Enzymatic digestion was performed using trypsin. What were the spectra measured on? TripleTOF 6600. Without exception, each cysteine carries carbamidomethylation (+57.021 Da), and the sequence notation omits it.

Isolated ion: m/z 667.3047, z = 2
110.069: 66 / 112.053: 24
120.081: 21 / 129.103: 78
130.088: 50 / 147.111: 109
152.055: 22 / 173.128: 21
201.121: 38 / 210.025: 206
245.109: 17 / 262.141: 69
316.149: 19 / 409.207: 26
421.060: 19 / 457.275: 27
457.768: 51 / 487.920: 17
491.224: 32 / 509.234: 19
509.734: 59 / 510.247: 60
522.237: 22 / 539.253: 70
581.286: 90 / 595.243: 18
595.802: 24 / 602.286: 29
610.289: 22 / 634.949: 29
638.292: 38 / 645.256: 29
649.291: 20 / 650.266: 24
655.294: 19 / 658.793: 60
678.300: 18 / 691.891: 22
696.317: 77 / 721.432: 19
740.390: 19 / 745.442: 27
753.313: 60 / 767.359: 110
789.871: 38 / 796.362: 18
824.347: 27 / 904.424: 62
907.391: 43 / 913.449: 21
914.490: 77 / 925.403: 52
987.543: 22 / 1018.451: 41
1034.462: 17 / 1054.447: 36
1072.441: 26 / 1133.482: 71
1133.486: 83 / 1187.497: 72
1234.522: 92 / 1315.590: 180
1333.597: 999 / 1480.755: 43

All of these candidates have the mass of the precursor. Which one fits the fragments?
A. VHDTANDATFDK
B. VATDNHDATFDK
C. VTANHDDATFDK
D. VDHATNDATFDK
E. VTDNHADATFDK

E, VTDNHADATFDK. The counts of b and y ions that match are 12 for A, 12 for B, 14 for C, 12 for D and 19 for E.

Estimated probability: 99%
Ions assigned:
y1 +K	147.11
y2 +D	262.14
y3 +F	409.21
y4 +T	510.25
y5 +A	581.29
y6 +D	696.32
y7 +A	767.36
y8 +H	904.42
y9 +N	1018.45
y9^2	509.73
y10 +D	1133.49
y11 +T	1234.52
b2 +VT	201.12
b3 +D	316.15
b6 +NHA	638.29
b7 +D	753.31
b8 +A	824.35
b9 +T	925.40
b11 +FD	1187.50
y1-H2O	129.10
y1-NH3	130.09
y2-NH3	245.11
y6-H2O	678.30
b9-H2O	907.39
b10-H2O	1054.45
a2	173.13
a6	610.29
parent-NH3^2	658.79
parent	1333.60
imm. H	110.07
imm. F	120.08